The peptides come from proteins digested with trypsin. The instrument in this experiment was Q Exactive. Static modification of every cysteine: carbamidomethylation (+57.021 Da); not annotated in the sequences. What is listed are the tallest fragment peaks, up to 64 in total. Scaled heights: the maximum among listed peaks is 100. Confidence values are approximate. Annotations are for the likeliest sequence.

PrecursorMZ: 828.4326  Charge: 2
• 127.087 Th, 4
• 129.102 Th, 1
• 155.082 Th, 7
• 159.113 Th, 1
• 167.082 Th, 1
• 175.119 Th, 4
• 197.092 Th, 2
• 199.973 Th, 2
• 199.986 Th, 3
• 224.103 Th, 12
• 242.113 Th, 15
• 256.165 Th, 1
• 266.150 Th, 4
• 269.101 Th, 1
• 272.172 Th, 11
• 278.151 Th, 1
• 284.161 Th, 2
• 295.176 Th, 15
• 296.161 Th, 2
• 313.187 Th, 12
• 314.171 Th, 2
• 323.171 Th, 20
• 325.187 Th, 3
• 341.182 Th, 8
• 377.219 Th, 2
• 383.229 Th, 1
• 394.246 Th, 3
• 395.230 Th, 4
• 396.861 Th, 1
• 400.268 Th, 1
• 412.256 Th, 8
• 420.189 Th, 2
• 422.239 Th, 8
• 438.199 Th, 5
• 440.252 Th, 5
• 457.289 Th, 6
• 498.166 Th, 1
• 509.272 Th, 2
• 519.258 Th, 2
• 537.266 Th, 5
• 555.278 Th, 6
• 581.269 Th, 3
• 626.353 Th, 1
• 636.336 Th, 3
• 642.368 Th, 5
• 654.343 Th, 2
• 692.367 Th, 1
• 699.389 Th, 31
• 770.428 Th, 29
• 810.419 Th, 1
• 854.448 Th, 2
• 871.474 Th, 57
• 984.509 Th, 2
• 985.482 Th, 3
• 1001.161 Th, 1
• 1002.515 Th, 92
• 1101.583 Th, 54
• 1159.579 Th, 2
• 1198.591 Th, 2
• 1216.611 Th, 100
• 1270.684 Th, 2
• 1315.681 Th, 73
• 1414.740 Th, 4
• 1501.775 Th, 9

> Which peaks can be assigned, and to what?
127.09 -> a2 | 155.08 -> b2 | 175.12 -> y1 | 224.10 -> b3-H2O | 242.11 -> b3 | 266.15 -> int. PSV-H2O | 272.17 -> y2 | 284.16 -> int. PSV | 313.19 -> a4 | 314.17 -> int. VVD | 323.17 -> b4-H2O | 341.18 -> b4 | 383.23 -> int. PSVV | 400.27 -> y3 | 412.26 -> a5 | 422.24 -> b5-H2O | 440.25 -> b5 | 457.29 -> y4 | 537.27 -> b6-H2O | 555.28 -> b6 | 626.35 -> a7 | 636.34 -> b7-H2O | 642.37 -> y6 | 654.34 -> b7 | 699.39 -> y7 | 770.43 -> y8 | 854.45 -> y9-NH3 | 871.47 -> y9 | 984.51 -> y10-H2O | 985.48 -> y10-NH3 | 1002.52 -> y10 | 1101.58 -> y11 | 1198.59 -> y12-H2O | 1216.61 -> y12 | 1315.68 -> y13 | 1414.74 -> y14 | 1501.78 -> y15

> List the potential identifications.
GPSVVDVMTAGGQGKPR
Certainty: 99%
Competing matches: none close

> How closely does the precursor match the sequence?
The theoretical value, m/z 828.4303, yields a relative error of +2.8 ppm.

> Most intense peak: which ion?
At m/z 1216.611: y12, corresponding to the last 12 residues (DVMTAGGQGKPR), charge 1+.

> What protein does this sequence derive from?
6-phospho-beta-glucosidase (bglA, A0A0B7GVP2, Treponema phagedenis), residues 26 to 42.

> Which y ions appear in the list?
y1, y2, y3, y4, y6, y7, y8, y9, y10, y11, y12, y13, y14 and y15.